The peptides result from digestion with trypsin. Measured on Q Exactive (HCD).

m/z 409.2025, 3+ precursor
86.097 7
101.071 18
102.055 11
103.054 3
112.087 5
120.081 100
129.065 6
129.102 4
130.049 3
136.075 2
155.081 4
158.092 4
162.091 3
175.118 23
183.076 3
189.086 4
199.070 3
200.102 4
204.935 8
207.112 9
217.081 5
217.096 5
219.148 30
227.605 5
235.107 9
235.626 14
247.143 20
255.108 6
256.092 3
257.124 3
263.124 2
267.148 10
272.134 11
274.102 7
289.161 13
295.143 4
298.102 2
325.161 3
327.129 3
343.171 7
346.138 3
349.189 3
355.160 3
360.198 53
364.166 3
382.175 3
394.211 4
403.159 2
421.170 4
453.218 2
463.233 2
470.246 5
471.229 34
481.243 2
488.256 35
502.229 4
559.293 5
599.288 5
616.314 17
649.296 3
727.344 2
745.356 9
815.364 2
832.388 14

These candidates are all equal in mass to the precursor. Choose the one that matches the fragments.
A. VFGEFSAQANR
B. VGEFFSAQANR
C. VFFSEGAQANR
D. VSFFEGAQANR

The peptide is VFFSEGAQANR (C).

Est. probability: 99%
Assignments:
175.118,y_1 +R
289.161,y_2 +N
360.198,y_3 +A
488.256,y_4 +Q
559.293,y_5 +A
616.314,y_6 +G
745.356,y_7 +E
832.388,y_8 +S
247.143,b_2 +VF
394.211,b_3 +F
481.243,b_4 +S
158.092,y_1-NH3
272.134,y_2-NH3
343.171,y_3-NH3
470.246,y_4-H2O
471.229,y_4-NH3
599.288,y_6-NH3
727.344,y_7-H2O
815.364,y_8-NH3
463.233,b_4-H2O
649.296,b_6-H2O
219.148,a_2
129.065,int GA
189.086,int SE-CO
199.070,int SE-H2O
200.102,int AQ
207.112,int FS-CO
217.081,int SE
217.096,int FS-H2O
235.107,int FS
256.092,int SEG-H2O
257.124,int GAQ
267.148,int FF-CO
274.102,int SEG
295.143,int FF
364.166,int FFS-H2O
382.175,int FFS
421.170,int FSEG
101.071,Imm-Q
102.055,Imm-E
112.087,Imm-R-NH3
120.081,Imm-F